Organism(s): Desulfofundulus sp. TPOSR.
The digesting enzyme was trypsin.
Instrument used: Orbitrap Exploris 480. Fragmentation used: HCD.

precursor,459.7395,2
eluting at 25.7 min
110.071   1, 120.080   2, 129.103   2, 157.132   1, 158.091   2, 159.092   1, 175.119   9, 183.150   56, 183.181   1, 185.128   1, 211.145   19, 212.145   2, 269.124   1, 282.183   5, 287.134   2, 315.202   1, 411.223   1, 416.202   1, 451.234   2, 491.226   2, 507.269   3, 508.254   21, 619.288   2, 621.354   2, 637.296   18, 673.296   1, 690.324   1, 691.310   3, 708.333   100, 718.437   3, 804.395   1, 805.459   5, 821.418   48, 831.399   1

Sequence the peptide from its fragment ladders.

The precursor has m/z 459.7395 and charge 2+, which gives a neutral mass of 917.464 Da.

In the y series, reading runs from the C-terminus and begins at water plus a proton (19.018):
y1 175.119: +156.101 = R
y3 451.234: +276.115 = possibly E + F (order not shown)
y4 508.254: +57.020 = G
y5 637.296: +129.042 = E
y6 708.333: +71.037 = A
y7 821.418: +113.085 = L/I
Interval from the last y ion to the full peptide (MH+): 97.05 = P

With a proton (1.007) as the starting point, the b ladder from the N-terminus reads:
b2 211.145: +210.138 = possibly L/I + P (order not shown)
b3 282.183: +71.038 = A
b4 411.223: +129.040 = E

Combined: PLAEG<276.115>R. These steps give only the mass of each gap. Any L could be I.

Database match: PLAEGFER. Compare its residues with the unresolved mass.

The gap of 276.115 is FE, calculated 276.111.
Total: 917.461 Da calculated, 917.464 Da from the precursor.

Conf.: very strong, 99%
Assigned peaks:
120.080	imm. F
157.132	int LA-CO
158.091	y1-NH3
175.119	y1
183.150	a2
185.128	int LA
211.145	b2
282.183	b3
287.134	y2-NH3
411.223	b4
451.234	y3
491.226	y4-NH3
508.254	y4
619.288	y5-H2O
637.296	y5
690.324	y6-H2O
691.310	y6-NH3
708.333	y6
804.395	y7-NH3
821.418	y7